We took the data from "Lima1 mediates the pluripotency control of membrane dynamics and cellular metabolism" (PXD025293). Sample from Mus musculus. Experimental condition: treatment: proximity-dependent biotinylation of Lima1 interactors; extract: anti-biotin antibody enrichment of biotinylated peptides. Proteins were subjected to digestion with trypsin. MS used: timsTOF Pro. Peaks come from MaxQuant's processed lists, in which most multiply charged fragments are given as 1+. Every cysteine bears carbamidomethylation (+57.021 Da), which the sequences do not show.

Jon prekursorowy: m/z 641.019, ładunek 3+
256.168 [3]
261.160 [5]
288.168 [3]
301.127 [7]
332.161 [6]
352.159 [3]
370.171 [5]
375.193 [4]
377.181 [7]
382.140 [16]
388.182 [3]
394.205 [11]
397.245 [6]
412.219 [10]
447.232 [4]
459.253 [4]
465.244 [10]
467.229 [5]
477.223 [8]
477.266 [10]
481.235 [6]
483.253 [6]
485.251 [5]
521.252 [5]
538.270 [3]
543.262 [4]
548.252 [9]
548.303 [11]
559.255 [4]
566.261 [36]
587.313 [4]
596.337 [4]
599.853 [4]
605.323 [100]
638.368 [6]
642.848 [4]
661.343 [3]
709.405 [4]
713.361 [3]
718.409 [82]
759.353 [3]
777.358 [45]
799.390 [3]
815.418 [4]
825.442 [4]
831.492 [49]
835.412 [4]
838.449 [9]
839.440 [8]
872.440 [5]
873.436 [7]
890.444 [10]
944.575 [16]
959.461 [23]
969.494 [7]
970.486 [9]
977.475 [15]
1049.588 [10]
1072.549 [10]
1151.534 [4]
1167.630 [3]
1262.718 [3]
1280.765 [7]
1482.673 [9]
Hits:
  M(+15.99)SFIAPNLSIIIGASTAAK [99%]
Modified residues: oxidation on M1
Monoisotopic mass: 1920.0390 Da
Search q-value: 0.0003
Source protein: U4/U6 small nuclear ribonucleoprotein Prp31 (Prpf31, Q8CCF0)
Residues: 212-230
Organism: Mus musculus
Residues the ladder does not order: M1-F3, I4-A5, P6-N7, S15-K19
Annotated peaks:
- y7, 605.323
- y8, 718.409
- y9, 831.492
- b7, 777.358
- b5, 566.261
- b9-H2O, 959.461
- y10, 944.575
- b3, 382.140
- b9, 977.475
- y6, 548.303
- b10-H2O, 1072.549
- y5, 477.266
- internal PNLS, 412.219
- b8, 890.444
- b5-H2O, 548.252
- internal FI, 261.160
- y5-H2O, 459.253
- y7-H2O, 587.313
- b7-CH4SO, 713.361
- a5, 538.270
- b7-H2O, 759.353